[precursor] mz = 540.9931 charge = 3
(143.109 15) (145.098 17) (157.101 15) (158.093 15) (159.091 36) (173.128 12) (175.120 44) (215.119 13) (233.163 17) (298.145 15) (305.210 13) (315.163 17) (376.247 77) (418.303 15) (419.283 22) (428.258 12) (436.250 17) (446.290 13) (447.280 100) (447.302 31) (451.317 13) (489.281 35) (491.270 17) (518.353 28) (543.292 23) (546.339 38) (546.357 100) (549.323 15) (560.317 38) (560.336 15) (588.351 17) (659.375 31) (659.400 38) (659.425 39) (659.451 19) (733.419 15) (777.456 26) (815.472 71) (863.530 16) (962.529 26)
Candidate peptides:
1. [iTRAQ8plex]-AAVLFGVVNTVAR (secure)
Chemical formula: C67[13C]7H125N20[15N]O19 | Error: -5.6 ppm | Cleavages seen: 9 of 12 | Neutral mass: 1619.957 Da | Order taken from the database: N9-A12
Fragment assignments:
(143.109 15)[none] (145.098 17)[none] (157.101 15)[none] (158.093 15)[y1-NH3] (159.091 36)[none] (173.128 12)[none] (175.120 44)[y1] (215.119 13)[none] (233.163 17)[none] (298.145 15)[none] (305.210 13)[whole tag] (315.163 17)[none] (376.247 77)[b1] (418.303 15)[none] (419.283 22)[none] (428.258 12)[y4-H2O] (436.250 17)[none] (446.290 13)[none] (447.280 100)[b2] (447.302 31)[none] (451.317 13)[none] (489.281 35)[none] (491.270 17)[none] (518.353 28)[a3] (543.292 23)[y5-NH3] (546.339 38)[none] (546.357 100)[b3] (549.323 15)[none] (560.317 38)[y5] (560.336 15)[none] (588.351 17)[none] (659.375 31)[y6] (659.400 38)[none] (659.425 39)[none] (659.451 19)[b4] (733.419 15)[none] (777.456 26)[none] (815.472 71)[y8] (863.530 16)[b6] (962.529 26)[y9]

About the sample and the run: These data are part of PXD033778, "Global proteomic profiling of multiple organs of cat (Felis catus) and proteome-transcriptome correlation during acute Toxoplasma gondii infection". The origin of the sample is Felis catus. Sample details: time: 7 days post-infection. The digest was prepared with trypsin. Instrument | TripleTOF 5600.